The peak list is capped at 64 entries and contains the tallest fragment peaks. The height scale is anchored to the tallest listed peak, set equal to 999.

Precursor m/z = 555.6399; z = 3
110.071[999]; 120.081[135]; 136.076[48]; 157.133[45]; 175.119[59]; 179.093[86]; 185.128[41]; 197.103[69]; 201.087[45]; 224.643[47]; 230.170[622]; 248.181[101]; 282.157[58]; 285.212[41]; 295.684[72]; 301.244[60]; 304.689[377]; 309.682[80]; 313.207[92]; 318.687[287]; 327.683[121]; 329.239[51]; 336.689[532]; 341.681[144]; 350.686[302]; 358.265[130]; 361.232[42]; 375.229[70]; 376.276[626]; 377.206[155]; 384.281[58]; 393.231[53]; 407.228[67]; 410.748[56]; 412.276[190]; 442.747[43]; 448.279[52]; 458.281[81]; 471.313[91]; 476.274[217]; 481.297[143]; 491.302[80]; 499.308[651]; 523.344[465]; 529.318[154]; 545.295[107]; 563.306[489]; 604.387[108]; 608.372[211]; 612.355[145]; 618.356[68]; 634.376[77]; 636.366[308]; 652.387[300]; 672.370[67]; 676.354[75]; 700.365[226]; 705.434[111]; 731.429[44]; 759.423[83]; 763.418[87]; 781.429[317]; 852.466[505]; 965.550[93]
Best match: [TMT6plex]-M[Oxidation]VSHLAEEFK[TMT6plex] - confident
Modified residues: a TMT 6/10/11-plex tag on the N-terminus, oxidation on M1 and a TMT 6/10/11-plex tag on K10
Formula: C69[13C]8H123N15[15N]2O21S
Precursor error: -1.8 ppm
Explained intensity: 66%
Bonds covered: 9 of 9
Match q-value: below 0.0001
Precursor neutral mass: 1663.898 Da
What each peak is: immonium H (110.071); immonium F (120.081); internal LA-CO (157.133); internal LA (185.128); internal AE (201.087); intact tag (230.170); b4-H2O^2+ (341.681); b4^2+ (350.686); y1-H2O (358.265); y1 (376.276); b1 (377.206); b5^2+ (407.228); b2-CH4SO (412.276); b6^2+ (442.747); a2 (448.279); b2 (476.274); b3-CH4SO (499.308); y2 (523.344); b3-H2O (545.295); b3 (563.306); y3-H2O (634.376); b4-CH4SO (636.366); y3 (652.387); a4 (672.370); b4 (700.365); y4-H2O (763.418); y4 (781.429); y5 (852.466); y6 (965.550)

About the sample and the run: The sample under study is from Mus musculus. Conditions of this sample: strain: C57BL/6J background; material: hippocampus; time: postnatal day 20; extract: total proteome (phospho-enrichment flow-through), high-pH reversed-phase fraction; tmt mix: 5 control and 5 Ndr1/2 double knockout hippocampi; fraction: high-pH fraction 4. The protein sample was treated with trypsin for digestion. Instrument: Orbitrap Eclipse (fragmentation by HCD).